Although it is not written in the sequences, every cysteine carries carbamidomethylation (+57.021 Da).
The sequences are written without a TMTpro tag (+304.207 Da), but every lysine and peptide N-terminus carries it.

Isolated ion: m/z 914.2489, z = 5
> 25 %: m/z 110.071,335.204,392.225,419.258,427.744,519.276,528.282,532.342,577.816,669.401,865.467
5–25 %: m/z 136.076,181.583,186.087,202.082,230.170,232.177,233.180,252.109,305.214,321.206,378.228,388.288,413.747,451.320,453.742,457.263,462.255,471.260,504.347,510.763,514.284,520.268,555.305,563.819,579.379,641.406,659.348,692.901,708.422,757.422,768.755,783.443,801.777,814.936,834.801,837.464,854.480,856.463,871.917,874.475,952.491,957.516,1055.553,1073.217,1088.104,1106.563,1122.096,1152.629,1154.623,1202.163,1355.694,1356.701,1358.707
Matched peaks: 451.320 y1 +K, 579.379 y2 +Q, 708.422 y3 +E, 837.464 y4 +E, 952.491 y5 +D, 692.901 y6++ +K, 757.422 y7++ +E, 814.936 y8++ +D, 1088.104 y10++ +NK, 1152.629 y11++ +E, 768.755 y11+++, 1202.163 y12++ +V, 801.777 y12+++, 834.801 y13+++ +V, 419.258 b1 +N, 532.342 b2 +I, 669.401 b3 +H, 335.204 b3++, 783.443 b4 +N, 392.225 b4++, 854.480 b5 +A, 427.744 b5++, 471.260 b6++ +S, 1055.553 b7 +N, 528.282 b7++, 1154.623 b8 +V, 577.816 b8++, 659.348 b9++ +Y, 462.255 b6-H2O++, 519.276 b7-H2O++, 504.347 a2, 641.406 a3, 186.087 NA internal, 202.082 SN internal, 252.109 HN internal, 110.071 imm H, 136.076 imm Y, 305.214 cleaved tag
Peptide candidates: {"NIHNASNVYS[+79.9663]DGS[+79.9663]NQVVENKDEKDEEQK": "90%"}
Monoisotopic mass: 4566.2059 Da
Mass error: +0.5 ppm
Intensity explained: 76%
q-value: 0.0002
Taxon: Plasmodium falciparum
Observed mass: 4566.208 Da
Residues whose order the peaks leave open: S10-Q15, N19-K20

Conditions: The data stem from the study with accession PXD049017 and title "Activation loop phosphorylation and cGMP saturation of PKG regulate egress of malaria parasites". Species: Plasmodium falciparum 3D7. The sample: strain: 3D7; material: schizonts; treatment: compound 2 for 2 h then washout for 15 min; extract: phosphopeptides (SMOAC TiO2 and Fe-NTA), high pH reversed-phase fraction; tmt mix: PKG-GFP control, pkg T695A and pkg T695E lines (rapamycin treated), 3 biological x 2 technical replicates; fraction: 4. Protease for the digest: trypsin. Fragmentation by HCD; spectra measured on Orbitrap Eclipse.